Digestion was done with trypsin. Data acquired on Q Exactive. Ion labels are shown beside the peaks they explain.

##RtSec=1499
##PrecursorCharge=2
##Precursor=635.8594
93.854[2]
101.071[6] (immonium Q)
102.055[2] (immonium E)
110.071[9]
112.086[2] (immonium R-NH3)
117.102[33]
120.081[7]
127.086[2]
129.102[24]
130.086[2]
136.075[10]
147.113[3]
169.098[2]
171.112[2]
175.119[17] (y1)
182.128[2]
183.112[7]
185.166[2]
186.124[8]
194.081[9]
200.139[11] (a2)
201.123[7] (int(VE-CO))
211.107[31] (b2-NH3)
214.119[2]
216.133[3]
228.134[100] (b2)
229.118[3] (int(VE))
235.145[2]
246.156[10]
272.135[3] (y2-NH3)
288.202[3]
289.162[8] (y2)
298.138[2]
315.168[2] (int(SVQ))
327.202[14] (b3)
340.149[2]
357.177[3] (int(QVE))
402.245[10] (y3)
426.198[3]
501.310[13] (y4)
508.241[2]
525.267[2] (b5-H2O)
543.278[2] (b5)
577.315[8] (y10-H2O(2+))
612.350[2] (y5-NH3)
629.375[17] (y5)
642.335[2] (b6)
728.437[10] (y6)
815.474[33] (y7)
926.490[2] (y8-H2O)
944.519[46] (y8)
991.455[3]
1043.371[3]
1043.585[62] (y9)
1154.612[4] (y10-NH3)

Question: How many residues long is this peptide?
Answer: 11 residues long.

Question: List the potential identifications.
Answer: VQVESVQVLNR
How sure: 0.99

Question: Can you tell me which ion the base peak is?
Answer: The ion observed at m/z 228.134 is b2. It represents the first 2 residues (VQ), charge 1+.

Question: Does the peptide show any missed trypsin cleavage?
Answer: Missed sites: 0.

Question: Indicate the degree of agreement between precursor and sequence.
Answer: That is an error of +0.1 ppm, since the calculated m/z is 635.8593.